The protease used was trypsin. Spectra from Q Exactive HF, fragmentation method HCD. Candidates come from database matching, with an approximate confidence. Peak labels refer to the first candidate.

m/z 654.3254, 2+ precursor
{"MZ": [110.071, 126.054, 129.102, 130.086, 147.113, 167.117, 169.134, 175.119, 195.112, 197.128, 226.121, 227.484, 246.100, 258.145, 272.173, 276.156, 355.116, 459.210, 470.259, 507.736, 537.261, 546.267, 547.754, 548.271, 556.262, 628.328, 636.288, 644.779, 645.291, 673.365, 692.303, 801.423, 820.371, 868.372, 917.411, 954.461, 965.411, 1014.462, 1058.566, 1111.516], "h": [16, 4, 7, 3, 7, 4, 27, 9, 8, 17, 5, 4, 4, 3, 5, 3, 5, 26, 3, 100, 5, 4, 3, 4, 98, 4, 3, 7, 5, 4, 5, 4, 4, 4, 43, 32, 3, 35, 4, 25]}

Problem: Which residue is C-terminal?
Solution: It is lysine (K).

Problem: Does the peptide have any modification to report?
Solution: Yes. Present: carbamidomethylation on C8.

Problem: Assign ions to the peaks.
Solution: y1-H2O 129.102, y1-NH3 130.086, y1 147.113, int PP-CO 167.117, a2 169.134, int PP 195.112, b2 197.128, y2-H2O 258.145, y2 276.156, y7²⁺ 459.210, y8²⁺ 507.736, y9-NH3²⁺ 547.754, y9²⁺ 556.262, y5 692.303, y7 917.411, y8 1014.462, y9 1111.516

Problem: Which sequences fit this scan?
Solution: PVPPPQQC(cam)QEK
ID confidence: high
Other contenders: none

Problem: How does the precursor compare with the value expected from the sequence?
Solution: Theoretical m/z 654.3243; mass error +1.7 ppm.